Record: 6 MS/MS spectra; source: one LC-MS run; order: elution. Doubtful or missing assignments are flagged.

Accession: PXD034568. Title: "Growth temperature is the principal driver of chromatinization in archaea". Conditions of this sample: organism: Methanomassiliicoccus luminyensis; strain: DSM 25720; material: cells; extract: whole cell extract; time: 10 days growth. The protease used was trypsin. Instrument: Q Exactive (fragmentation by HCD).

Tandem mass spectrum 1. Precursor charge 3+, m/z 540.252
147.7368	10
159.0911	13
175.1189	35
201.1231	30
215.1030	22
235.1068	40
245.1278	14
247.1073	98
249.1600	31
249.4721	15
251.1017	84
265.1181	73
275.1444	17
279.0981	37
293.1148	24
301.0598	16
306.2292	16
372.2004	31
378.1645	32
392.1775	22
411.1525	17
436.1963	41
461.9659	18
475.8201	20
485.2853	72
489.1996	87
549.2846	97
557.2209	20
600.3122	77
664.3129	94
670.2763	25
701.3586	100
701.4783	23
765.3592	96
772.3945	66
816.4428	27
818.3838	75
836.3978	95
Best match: not identified

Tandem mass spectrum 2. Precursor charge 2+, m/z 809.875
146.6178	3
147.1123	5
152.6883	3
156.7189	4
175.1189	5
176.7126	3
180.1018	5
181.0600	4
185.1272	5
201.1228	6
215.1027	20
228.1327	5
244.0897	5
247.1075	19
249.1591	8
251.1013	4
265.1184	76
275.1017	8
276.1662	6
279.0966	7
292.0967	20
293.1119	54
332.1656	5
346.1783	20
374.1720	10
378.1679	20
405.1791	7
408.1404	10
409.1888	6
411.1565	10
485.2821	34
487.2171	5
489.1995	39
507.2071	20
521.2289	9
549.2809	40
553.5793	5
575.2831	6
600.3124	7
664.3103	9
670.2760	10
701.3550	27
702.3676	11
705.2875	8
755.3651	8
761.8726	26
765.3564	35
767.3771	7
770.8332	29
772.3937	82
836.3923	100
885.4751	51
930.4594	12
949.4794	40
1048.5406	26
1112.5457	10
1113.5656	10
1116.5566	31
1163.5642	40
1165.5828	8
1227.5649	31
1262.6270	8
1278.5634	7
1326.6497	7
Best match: EYVDYIATD[+14.0157]VM[+15.9949]NR
Assignment confidence: likely
Lower-ranked matches: EYVDYIATDVM[+15.9949]NR[+14.0157] (long shot)
The peaks do not settle the modification site.
Matched peaks (top candidate): 175.12 y1, 265.12 a2, 275.10 b2-18, 293.11 b2, 374.17 b3-18, 378.17 int. YVD, 489.20 b4-18, 507.21 b4, 600.31 y5-64, 664.31 y5, 670.28 b5, 701.36 y6-64, 765.36 y6, 772.39 y7-64, 836.39 y7, 885.48 y8-64, 949.48 y8, 1048.54 y9-64, 1112.55 y9, 1163.56 y10-64, 1227.56 y10, 1326.65 y11

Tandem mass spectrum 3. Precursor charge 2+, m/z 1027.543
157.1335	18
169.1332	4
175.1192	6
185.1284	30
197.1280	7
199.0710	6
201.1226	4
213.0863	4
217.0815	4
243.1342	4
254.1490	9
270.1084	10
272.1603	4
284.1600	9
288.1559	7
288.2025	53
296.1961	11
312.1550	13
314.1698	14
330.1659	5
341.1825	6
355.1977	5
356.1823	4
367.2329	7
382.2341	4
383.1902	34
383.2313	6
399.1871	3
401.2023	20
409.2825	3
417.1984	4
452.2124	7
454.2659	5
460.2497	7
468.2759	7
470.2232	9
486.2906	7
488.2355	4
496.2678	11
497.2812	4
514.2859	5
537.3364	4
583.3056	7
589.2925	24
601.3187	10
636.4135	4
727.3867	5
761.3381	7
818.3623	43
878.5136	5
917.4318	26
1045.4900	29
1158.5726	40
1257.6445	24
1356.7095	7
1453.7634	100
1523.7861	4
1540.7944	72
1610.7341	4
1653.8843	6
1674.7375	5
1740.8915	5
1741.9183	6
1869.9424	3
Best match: unidentified

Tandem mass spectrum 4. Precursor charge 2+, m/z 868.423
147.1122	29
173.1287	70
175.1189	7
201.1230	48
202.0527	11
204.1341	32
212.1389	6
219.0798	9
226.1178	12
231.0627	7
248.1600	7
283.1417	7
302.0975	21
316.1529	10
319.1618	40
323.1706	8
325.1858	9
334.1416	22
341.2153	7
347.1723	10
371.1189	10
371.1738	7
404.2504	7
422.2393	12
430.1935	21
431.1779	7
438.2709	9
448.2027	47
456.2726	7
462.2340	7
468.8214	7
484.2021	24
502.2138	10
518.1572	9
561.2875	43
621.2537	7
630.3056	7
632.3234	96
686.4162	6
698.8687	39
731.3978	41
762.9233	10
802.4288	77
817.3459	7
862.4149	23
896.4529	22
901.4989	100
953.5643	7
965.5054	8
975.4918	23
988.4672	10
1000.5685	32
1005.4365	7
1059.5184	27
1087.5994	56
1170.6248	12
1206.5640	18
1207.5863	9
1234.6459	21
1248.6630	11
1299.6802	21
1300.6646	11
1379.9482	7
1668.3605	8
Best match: no peptide assigned

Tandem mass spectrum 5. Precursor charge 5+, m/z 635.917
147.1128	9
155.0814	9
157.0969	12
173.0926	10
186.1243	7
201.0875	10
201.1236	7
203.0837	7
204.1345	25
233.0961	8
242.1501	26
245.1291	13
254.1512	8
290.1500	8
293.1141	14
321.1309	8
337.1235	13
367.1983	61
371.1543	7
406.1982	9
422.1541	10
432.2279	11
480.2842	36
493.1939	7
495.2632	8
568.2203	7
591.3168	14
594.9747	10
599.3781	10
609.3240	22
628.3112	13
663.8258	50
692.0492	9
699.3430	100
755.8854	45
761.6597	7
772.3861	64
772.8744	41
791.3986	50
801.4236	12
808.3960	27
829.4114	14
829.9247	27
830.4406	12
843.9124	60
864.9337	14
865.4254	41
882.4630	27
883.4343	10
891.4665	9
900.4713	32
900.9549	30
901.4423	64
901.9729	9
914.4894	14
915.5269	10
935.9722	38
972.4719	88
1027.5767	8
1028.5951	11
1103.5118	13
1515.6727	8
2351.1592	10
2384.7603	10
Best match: AAFPGVTSSHHLHAMAALAVTMAEYEIYGK with an M+2 precursor
Assignment confidence: near certain
Matched peaks: 147.11 y1, 155.08 int. PG, 157.10 int. GV, 173.09 int. AE-28, 186.12 y2-18, 201.09 int. AE, 201.12 int. VT, 203.08 int. AM, 204.13 y2, 233.10 int. TM, 245.13 int. FP, 254.15 int. PGV, 290.15 b3, 293.11 int. EY, 367.20 y3, 406.20 int. YEI, 422.15 int. EYE, 480.28 y4, 493.19 int. AEYE, 591.32 y5-18, 609.32 y5, 772.39 y6, 772.87 b15^2, 808.40 b16^2, 843.91 b17^2, 901.44 y7, 935.97 b19^2, 972.47 y8, 1103.51 y9

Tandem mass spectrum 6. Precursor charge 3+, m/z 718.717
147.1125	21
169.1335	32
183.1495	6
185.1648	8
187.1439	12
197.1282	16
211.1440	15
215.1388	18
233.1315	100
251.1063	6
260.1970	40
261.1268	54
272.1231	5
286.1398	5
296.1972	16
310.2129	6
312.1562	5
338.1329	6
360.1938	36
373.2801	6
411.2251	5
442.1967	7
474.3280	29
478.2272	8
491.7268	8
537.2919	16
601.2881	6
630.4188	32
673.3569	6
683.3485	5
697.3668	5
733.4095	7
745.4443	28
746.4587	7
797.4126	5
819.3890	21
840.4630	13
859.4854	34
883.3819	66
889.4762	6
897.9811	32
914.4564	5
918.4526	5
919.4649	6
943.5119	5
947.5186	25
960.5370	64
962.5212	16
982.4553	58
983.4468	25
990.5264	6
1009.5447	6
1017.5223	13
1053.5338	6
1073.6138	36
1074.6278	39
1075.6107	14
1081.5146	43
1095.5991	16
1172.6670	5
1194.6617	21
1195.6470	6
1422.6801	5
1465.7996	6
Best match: M[+15.9949]LVDSLGDIVITNDGVTILK plus a sodium ion in place of a proton (+21.982 Da), site not determined
Assignment confidence: very likely
Matched peaks: 147.11 y1, 187.14 y3^2, 197.13 b2-64, 215.14 int. IT, 233.13 a2, 260.20 y2, 261.13 b2, 272.12 int. DGV, 296.20 b3-64, 360.19 b3, 373.28 y3, 411.23 b4-64, 474.33 y4, 630.42 y6, 745.44 y7, 840.46 y16^2, 859.49 y8, 897.98 y17^2, 918.45 b9-64, 943.51 y9-17, 947.52 y18^2, 960.54 y9, 982.46 b9, 1017.52 b10-64, 1073.61 y10, 1081.51 b10